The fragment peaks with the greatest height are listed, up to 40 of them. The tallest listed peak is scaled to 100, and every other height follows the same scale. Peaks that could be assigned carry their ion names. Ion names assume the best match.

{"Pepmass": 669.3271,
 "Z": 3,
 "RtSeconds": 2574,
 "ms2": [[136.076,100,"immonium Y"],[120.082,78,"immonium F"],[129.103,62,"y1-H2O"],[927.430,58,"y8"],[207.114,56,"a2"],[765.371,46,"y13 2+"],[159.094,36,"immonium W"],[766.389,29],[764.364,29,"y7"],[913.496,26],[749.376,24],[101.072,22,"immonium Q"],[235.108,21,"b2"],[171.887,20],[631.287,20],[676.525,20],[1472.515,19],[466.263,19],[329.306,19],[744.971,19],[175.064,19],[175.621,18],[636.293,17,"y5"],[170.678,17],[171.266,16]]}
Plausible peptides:
- AYNQWLGFVYGAMDDKK | 0.90
Modifications: none | Explained intensity: 65% | Cleavages seen: 5 of 16 | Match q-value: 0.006 | Measured neutral mass: 2004.959 Da

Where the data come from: The peptides come from proteins digested with trypsin. MS instrument: Orbitrap Exploris 480 | fragmentation: HCD.